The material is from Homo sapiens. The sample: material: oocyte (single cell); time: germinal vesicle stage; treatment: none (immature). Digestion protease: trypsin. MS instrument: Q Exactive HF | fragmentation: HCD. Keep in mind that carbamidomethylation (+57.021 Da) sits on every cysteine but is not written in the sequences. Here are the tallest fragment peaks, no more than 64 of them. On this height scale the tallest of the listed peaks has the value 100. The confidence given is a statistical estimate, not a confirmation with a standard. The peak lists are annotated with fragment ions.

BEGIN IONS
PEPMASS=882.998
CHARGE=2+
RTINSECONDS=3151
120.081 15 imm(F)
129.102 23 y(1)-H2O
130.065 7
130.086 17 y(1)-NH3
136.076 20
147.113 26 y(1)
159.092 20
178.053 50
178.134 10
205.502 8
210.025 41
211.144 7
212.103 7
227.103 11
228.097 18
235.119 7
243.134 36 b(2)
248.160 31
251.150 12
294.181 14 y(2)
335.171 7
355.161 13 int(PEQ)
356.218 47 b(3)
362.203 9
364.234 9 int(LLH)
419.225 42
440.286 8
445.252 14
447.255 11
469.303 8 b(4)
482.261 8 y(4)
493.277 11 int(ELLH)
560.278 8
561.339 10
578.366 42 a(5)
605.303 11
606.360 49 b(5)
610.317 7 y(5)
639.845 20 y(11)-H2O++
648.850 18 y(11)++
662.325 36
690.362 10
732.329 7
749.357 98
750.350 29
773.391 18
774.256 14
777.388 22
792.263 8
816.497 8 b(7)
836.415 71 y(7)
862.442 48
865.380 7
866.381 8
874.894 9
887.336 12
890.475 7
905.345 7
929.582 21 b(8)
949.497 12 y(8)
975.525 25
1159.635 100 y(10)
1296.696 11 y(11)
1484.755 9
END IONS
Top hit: LELLHPIIPEQSTFK
Chance of being right: 0.99
Mods: none; Chemical formula: C83H133N19O23; Theoretical neutral mass: 1763.9822 Da; Explained intensity: 44%; Backbone bonds with an ion: 10 of 14; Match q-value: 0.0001; From protein: Protein SGT1 homolog (SUGT1, Q9Y2Z0); Location: 222-236; Precursor neutral mass: 1763.981 Da